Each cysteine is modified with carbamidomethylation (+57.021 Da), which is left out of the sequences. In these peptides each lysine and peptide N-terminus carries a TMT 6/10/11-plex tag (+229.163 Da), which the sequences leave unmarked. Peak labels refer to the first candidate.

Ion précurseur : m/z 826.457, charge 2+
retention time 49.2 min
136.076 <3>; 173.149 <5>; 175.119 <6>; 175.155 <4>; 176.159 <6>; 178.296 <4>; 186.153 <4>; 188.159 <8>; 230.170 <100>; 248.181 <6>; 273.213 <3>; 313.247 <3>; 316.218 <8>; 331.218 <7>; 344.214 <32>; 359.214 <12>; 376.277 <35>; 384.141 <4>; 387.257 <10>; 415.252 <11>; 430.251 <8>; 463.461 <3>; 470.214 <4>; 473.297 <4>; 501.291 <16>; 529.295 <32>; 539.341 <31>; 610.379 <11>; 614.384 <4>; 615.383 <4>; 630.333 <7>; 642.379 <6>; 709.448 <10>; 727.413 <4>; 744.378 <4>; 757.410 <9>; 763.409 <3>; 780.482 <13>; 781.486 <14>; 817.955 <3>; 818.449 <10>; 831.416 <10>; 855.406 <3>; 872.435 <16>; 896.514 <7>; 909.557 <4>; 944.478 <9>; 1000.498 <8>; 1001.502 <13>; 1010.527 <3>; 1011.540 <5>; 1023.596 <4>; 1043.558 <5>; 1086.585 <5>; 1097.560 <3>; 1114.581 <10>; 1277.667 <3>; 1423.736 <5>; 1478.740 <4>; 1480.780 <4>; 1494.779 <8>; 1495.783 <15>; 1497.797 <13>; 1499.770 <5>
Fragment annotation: 136.08 is Imm-Y, 230.17 is whole tag, 316.22 is a1, 344.21 is b1, 376.28 is y1, 387.26 is a2, 415.25 is b2, 529.30 is b3, 539.34 is y2, 614.38 is a4, 642.38 is b4, 709.45 is y4, 757.41 is b5, 780.48 is y5, 855.41 is b6-NH3, 872.44 is b6, 1000.50 is b8
Putative peptide: NANIDDAGIYK (confident, 99%)
Monoisotopic mass: 1650.8983 Da
Bond coverage: 10 of 10
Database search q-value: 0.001
Measured neutral mass: 1650.899 Da

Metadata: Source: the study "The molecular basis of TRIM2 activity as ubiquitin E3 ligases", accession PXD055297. The study's record names Homo sapiens and Mus musculus. Conditions of this sample: method: TMT isobaric labelling, high pH reversed-phase fractionation, nanoLC-MS/MS DDA; fraction: fraction 10. Proteins were proteolysed with trypsin. MS/MS fragmentation: HCD.